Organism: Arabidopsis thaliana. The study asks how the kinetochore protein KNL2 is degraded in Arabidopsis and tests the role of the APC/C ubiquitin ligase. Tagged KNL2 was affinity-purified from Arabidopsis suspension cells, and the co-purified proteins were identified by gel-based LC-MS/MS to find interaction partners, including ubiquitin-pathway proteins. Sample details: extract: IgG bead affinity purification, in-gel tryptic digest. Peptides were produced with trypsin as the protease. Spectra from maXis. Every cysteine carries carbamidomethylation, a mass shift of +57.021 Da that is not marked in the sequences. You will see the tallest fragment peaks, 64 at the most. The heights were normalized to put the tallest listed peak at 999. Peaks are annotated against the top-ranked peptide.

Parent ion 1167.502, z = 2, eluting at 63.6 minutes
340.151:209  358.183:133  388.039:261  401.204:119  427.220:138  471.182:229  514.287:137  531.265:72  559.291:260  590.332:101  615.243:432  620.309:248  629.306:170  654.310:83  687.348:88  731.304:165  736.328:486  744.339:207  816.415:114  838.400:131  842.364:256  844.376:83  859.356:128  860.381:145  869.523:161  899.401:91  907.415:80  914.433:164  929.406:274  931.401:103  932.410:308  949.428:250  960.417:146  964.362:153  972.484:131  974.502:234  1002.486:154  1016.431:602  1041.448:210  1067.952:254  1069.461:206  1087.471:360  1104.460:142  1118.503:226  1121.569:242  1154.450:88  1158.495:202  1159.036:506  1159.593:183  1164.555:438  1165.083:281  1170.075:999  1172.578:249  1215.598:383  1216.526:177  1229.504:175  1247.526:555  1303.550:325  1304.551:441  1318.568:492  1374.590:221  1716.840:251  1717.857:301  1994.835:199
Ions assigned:
340.15 y3 +SAY
471.18 y4 +M
615.24 y6 +SG
842.36 y8 +NL
929.41 y9 +S
1016.43 y10 +S
1087.47 y11 +A
1216.53 y12 +E
1303.55 y13 +S
1374.59 y14 +A
401.20 b4
514.29 b5 +L
629.31 b6 +D
744.34 b7 +D
859.36 b8 +D
960.42 b9 +T
1118.50 b11 +AS
1247.53 b12 +E
1318.57 b13 +A
1994.84 b20
1069.46 y11-H2O
1229.50 b12-H2O
1158.50 precursor-H2O 2+
1304.55 y13 isotope
Hits:
  SVVDLDDDTASEASSNLSGMSAY [confident]
Modified residues: none
Intensity explained: 42%
Specificity: one end was not made by the enzyme